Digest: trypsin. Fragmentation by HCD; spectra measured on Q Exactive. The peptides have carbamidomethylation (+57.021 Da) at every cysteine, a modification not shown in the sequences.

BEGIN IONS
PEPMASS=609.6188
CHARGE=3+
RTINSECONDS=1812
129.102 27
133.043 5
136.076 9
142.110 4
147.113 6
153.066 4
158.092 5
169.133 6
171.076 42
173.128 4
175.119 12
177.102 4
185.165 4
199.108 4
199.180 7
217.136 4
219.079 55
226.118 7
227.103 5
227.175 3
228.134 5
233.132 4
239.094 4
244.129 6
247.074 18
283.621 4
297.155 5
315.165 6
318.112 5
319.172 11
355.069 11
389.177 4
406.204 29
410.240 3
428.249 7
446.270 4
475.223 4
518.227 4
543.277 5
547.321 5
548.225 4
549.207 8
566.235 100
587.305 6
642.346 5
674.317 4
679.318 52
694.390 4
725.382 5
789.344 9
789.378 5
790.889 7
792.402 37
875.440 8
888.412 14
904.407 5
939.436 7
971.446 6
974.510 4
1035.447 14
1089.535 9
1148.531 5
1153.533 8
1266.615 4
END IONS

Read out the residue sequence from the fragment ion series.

The precursor ion at m/z 609.6188 carries charge 3+, so its neutral mass is 1825.835 Da.

y series from the C-terminal end, starting value H2O + H+ (19.018):
y1 175.119: +156.101 = R
y3 319.172: +144.053 = maybe G + S; order not shown
y4 406.204: +87.032 = S
y5 566.235: +160.031 = C(+57.02)
y6 679.318: +113.083 = L/I
y7 792.402: +113.084 = L/I
y8 939.436: +147.034 = M(+15.99)
y10 1153.533: +214.097 = maybe D + V; order not shown
y11 1266.615: +113.082 = L/I
What is left from the last y ion to MH+: 560.23 = an unread stretch

The b series is read from the N-terminus and starts from a proton (1.007):
b2 247.074: +246.067 = maybe D + M; order not shown
b3 318.112: +71.038 = A
b 674.317: +356.205 = an unread stretch
b 789.344: +115.027 = D
b 888.412: +99.068 = V
b 1035.447: +147.035 = M(+15.99)
b 1148.531: +113.084 = L/I

Given the precursor mass, the b ion at 318.112 and the y ion at 1266.615 break bonds that are 243.12 apart: maybe D + K, or R + S; order not shown

The steps fix [246.067 Da]A[243.12 Da]LDVM(+15.99)LLCS[144.053 Da]R, where a mass stands for residues that they leave open. Read L as L or I.

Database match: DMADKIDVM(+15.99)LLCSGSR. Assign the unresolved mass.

246.067 Da is DM, whose residues add up to 246.067.
243.12 Da is DK, whose residues add up to 243.122.
144.053 Da is GS, whose residues add up to 144.053.
Whole peptide: calculated 1825.837 Da, measured 1825.835.

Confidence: near certain, 99%
Ion assignments: [(133.043, "immonium C(cam)"), (158.092, "y1-NH3"), (175.119, "y1"), (199.180, "internal-LL-CO"), (219.079, "a2"), (227.175, "internal-LL"), (244.129, "internal-DK"), (247.074, "b2"), (283.621, "y5++"), (315.165, "internal-ADK"), (318.112, "b3"), (319.172, "y3"), (389.177, "y4-NH3"), (406.204, "y4"), (428.249, "internal-ADKI"), (475.223, "internal-IDVM(+15.99)"), (518.227, "b9++"), (548.225, "y5-H2O"), (549.207, "y5-NH3"), (566.235, "y5"), (674.317, "b6"), (679.318, "y6"), (789.344, "b7"), (790.889, "y14++"), (792.402, "y7"), (875.440, "y8-CH4SO"), (888.412, "b8"), (939.436, "y8"), (971.446, "b9-CH4SO"), (974.510, "y9-CH4SO"), (1035.447, "b9"), (1089.535, "y10-CH4SO"), (1148.531, "b10"), (1153.533, "y10"), (1266.615, "y11")]